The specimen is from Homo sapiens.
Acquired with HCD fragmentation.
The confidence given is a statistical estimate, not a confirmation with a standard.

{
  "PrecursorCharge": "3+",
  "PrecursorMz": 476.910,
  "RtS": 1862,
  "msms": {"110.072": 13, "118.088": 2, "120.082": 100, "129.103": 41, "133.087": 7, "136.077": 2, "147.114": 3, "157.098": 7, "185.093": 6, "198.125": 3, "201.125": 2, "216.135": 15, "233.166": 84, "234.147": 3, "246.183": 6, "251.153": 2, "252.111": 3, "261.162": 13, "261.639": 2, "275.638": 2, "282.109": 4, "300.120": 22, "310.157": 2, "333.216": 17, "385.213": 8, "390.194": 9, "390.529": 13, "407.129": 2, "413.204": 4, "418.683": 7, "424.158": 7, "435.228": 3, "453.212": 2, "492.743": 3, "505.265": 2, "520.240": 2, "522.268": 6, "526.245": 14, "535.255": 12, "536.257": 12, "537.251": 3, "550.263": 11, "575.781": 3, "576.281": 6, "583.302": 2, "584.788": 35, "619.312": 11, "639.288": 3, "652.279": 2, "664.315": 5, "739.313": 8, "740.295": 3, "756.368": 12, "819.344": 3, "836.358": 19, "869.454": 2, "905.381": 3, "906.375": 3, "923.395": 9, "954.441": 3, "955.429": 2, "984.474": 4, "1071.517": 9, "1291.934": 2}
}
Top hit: FLPSDLHNGDSKV - 0.90
Molecular formula: C63H97N17O21
Theoretical neutral mass: 1427.7045 Da
Bonds covered: 10 of 12
Protein: Sulfotransferase 4A1 (SULT4A1, Q9BR01)
Protein positions: 116-128
Precursor neutral mass: 1427.708 Da
Residues whose order the peaks leave open: F1-L2, G9-D10
Marked peaks: 120.082 = immonium F, 233.166 = a2, 584.788 = y11++, 300.120 = internal-PSD, 333.216 = y3, 216.135 = internal-SK, 261.162 = b2, 110.072 = immonium H, 756.368 = y7, 536.257 = y10++, 619.312 = y6, 550.263 = internal-PSDLH, 1071.517 = y10, 390.194 = y11+++, 157.098 = internal-PS-CO, 424.158 = internal-HNGD, 185.093 = internal-PS, 576.281 = y11-NH3++, 246.183 = y2, 413.204 = internal-LPSD, 282.109 = internal-PSD-H2O, 984.474 = y9, 198.125 = internal-SK-H2O, 492.743 = y9++, 252.111 = internal-HN, 435.228 = y8++, 575.781 = y11-H2O++, 251.153 = internal-LH, 505.265 = y5, 310.157 = y6++, 453.212 = internal-SDLH, 869.454 = y8, 118.088 = y1